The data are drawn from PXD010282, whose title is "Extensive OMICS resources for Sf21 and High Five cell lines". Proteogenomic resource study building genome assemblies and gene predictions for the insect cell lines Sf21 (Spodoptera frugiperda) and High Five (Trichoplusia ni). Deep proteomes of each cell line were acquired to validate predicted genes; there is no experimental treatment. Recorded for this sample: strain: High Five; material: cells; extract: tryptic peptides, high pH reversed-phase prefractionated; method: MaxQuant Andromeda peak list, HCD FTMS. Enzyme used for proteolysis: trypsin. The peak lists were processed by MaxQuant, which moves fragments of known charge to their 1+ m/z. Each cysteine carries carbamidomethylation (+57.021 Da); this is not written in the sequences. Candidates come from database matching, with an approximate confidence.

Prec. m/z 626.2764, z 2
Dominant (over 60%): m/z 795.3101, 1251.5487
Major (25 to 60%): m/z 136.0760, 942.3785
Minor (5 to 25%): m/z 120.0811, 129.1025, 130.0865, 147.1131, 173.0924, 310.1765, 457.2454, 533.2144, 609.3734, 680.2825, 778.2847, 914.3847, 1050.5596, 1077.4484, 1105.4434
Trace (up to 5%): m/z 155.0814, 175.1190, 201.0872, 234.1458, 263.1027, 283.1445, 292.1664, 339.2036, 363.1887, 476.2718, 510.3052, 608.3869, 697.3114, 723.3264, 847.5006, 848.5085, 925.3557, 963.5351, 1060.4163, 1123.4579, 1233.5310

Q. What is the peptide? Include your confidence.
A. RCSEFDFYK
Confidence: confident

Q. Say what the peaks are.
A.
120.0811	imm F
129.1025	y(1)-H2O
130.0865	y(1)-NH3
136.0760	imm Y
147.1131	y(1)
263.1027	int FD
292.1664	y(2)-H2O
310.1765	y(2)
457.2454	y(3)
533.2144	b(4)
680.2825	b(5)
778.2847	b(6)-NH3
795.3101	b(6)
914.3847	a(7)
925.3557	b(7)-NH3
942.3785	b(7)
1077.4484	a(8)
1105.4434	b(8)
1251.5487	p

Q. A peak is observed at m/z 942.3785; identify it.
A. The ion b(7) gives the peak at m/z 942.3785; it corresponds to the first 7 residues (RCSEFDF), charge 1+.

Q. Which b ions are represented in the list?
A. b4, b5, b6, b7 and b8.